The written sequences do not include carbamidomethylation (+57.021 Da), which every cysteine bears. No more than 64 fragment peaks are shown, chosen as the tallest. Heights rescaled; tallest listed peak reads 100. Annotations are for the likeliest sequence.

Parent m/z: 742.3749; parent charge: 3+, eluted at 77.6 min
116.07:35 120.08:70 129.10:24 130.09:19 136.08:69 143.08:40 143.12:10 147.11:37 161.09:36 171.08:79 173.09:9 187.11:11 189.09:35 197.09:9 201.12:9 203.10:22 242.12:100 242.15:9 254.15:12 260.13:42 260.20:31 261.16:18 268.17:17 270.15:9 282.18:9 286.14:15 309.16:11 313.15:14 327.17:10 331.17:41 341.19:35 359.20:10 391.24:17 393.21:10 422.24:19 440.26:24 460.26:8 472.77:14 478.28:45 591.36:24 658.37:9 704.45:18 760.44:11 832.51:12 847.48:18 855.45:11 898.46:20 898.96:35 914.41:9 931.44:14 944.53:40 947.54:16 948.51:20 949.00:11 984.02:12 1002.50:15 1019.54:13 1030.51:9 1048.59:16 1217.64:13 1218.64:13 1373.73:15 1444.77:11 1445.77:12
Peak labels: no ion series assigned
Candidates, best first: unassigned
Observed mass: 2224.103 Da

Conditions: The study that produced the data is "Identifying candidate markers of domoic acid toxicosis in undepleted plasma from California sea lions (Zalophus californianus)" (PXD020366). organism=Zalophus californianus. The sample: material: plasma, undepleted. The proteins had been digested by trypsin. MS used: Orbitrap Fusion Lumos.